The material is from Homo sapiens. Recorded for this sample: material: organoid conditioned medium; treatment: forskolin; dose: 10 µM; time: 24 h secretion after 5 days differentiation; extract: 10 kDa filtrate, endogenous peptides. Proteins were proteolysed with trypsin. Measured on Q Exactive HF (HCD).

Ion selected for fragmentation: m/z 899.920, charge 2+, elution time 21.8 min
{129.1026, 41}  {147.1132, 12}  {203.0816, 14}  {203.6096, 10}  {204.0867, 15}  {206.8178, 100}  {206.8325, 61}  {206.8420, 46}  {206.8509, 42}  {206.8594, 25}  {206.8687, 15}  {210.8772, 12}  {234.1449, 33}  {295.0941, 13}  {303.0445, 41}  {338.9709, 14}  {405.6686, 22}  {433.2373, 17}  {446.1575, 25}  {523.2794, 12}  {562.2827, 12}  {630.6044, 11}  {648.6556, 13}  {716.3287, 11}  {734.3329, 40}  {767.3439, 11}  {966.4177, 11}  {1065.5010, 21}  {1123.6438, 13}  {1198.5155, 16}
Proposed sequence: VGMGQKDSYVGDEAQSK
Assignment confidence: very strong, 99%
Mods: none
Elemental formula: C74H119N21O29S
Calculated mass: 1797.8203 Da
Share of listed intensity explained: 29%
Cleavage: one end was not made by the enzyme
Order not fixed by the main ion series: V1-K6, S8-Y9, G11-D12, A14-Q15
Assigned peaks:
a2+	129.1026
y1+	147.1132
y2+	234.1449
y4+	433.2373
y5+	562.2827
b7+	716.3287
y7+	734.3329
b9+	966.4177
b10+	1065.5010
y11+	1198.5155